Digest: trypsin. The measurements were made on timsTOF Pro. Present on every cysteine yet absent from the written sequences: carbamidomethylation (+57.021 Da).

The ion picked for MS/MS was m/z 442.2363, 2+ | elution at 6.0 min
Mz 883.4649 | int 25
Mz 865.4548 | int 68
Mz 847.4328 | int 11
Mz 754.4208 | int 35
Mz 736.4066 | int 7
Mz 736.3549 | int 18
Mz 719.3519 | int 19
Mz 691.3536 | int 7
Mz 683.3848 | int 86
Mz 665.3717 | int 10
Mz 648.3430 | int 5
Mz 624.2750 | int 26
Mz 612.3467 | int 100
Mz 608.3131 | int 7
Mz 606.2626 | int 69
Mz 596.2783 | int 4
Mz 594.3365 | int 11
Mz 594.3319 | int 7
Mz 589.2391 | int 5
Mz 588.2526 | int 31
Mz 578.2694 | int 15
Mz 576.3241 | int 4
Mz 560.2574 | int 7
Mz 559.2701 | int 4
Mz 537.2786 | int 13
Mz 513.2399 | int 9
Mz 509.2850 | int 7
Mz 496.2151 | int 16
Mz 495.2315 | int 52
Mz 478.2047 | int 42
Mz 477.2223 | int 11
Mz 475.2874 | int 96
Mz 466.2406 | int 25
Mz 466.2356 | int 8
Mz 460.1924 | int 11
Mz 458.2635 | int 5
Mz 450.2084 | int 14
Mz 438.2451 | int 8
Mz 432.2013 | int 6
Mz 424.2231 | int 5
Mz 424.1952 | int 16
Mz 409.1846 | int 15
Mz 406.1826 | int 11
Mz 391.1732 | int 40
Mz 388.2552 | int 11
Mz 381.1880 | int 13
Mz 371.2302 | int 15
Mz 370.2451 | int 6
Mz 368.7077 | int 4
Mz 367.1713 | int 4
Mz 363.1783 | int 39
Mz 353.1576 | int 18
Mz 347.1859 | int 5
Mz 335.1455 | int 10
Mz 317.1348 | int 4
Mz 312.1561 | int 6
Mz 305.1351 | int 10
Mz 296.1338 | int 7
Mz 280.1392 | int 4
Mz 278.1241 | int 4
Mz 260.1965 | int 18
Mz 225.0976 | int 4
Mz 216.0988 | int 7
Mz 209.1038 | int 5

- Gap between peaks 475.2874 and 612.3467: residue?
  The peaks are 137.0593 apart, matching histidine (H) with residue mass 137.0589.

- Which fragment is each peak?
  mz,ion
209.1038,internal AH
216.0988,internal SQ
225.0976,internal HS
260.1965,y2
278.1241,internal AHS-H2O
280.1392,internal AAH
296.1338,internal AHS
335.1455,internal HSQ-H2O
353.1576,internal HSQ
367.1713,internal AAHS
368.7077,y7-H2O^2
370.2451,y3-H2O
371.2302,y3-NH3
381.1880,a4
388.2552,y3
391.1732,b4-H2O
409.1846,b4
424.1952,internal AHSQ
458.2635,y4-NH3
466.2406,internal HSQL
475.2874,y4
478.2047,b5-H2O
496.2151,b5
594.3365,y5-H2O
596.2783,a6
606.2626,b6-H2O
612.3467,y5
624.2750,b6
665.3717,y6-H2O
683.3848,y6
719.3519,b7-H2O
736.4066,y7-H2O
754.4208,y7
883.4649,parent

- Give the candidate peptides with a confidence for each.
  1) EAAHSQLK (firm, 99%)

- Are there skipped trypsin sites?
  There are none.

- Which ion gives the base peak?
  m/z 612.3467 corresponds to y5, i.e. the last 5 residues (HSQLK), charge 1+.

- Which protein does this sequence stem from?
  Amino acid permease (CCNA_01242, A0A0H3C7N3), residues 18 to 25.